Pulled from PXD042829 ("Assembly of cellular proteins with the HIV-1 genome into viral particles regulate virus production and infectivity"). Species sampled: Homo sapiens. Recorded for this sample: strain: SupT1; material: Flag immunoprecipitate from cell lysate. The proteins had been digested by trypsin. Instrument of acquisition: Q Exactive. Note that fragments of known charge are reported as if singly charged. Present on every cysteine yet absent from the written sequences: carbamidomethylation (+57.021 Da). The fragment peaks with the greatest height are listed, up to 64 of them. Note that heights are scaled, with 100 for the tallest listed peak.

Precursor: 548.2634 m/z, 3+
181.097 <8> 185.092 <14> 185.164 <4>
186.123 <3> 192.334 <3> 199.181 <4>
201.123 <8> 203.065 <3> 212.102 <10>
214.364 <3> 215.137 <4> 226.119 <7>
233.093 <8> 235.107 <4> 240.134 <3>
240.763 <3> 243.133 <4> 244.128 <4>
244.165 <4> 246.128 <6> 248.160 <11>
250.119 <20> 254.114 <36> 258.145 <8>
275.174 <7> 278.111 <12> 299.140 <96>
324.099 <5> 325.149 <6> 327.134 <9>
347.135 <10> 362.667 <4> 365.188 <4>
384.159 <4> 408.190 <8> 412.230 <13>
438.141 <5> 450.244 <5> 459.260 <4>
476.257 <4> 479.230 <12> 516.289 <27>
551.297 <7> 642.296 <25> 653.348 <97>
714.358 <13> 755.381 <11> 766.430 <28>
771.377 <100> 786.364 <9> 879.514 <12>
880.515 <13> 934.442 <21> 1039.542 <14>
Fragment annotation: a2 (299.140), b2 (327.134), int NYC (438.141), y4 (516.289), y5 (653.348), y6 (766.430), y7 (879.514), y7 isotope (880.515), y8 (1039.542)
Call: YYNYCLIHNVQR
How sure: confident
Lower-ranked matches: none
Share of listed intensity explained: 39%
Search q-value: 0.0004
Organism: Homo sapiens
Precursor neutral mass: 1641.768 Da
Order taken from the database: N3-Y4, N9-R12